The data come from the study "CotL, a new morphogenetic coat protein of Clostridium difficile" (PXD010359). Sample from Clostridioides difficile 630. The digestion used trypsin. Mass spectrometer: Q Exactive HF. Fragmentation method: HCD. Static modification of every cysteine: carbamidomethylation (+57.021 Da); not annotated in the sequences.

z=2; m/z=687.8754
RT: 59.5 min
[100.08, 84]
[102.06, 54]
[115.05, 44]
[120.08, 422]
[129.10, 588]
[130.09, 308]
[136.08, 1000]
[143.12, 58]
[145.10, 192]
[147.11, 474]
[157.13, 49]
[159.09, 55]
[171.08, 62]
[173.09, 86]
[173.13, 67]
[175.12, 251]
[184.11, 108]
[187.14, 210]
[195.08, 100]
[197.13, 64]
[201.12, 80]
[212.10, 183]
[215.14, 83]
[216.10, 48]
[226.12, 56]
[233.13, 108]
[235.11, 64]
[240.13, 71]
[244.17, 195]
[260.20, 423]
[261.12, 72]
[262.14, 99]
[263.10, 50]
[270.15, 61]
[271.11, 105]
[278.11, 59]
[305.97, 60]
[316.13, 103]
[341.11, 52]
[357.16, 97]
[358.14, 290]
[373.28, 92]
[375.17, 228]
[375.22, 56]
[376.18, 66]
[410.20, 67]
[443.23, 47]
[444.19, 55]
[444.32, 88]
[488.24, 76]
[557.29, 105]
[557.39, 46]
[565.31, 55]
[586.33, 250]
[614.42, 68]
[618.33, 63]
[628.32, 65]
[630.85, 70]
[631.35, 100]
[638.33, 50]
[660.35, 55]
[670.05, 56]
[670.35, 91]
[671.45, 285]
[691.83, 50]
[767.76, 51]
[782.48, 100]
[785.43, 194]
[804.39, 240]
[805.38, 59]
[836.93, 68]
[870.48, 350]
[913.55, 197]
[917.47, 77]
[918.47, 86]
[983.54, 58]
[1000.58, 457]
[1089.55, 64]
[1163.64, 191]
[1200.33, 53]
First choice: NPYSNQGGLAILK
Chance of being right: 99%
Also possible: n/a
Monoisotopic mass: 1373.7303 Da | Bonds covered: 10 of 12 | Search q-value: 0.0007 | Protein match: Dihydroxy-acid dehydratase (ilvD, Q187Y2) | Neutral mass: 1373.736 Da | Order not fixed by the main ion series: N5-Q6, G8-L9
Peak identities: 115.05 is int(GG), 129.10 is y1-H2O, 130.09 is y1-NH3, 136.08 is Imm-Y, 147.11 is y1, 184.11 is a2, 195.08 is b2-NH3, 212.10 is b2, 233.13 is int(PY-CO), 260.20 is y2, 261.12 is int(PY), 357.16 is b3-H2O, 358.14 is b3-NH3, 373.28 is y3, 375.17 is b3, 444.19 is b4-H2O, 444.32 is y4, 614.42 is y6, 630.85 is y12++, 631.35 is y12++ iso1, 671.45 is y7, 782.48 is y8-NH3, 913.55 is y9, 1000.58 is y10, 1163.64 is y11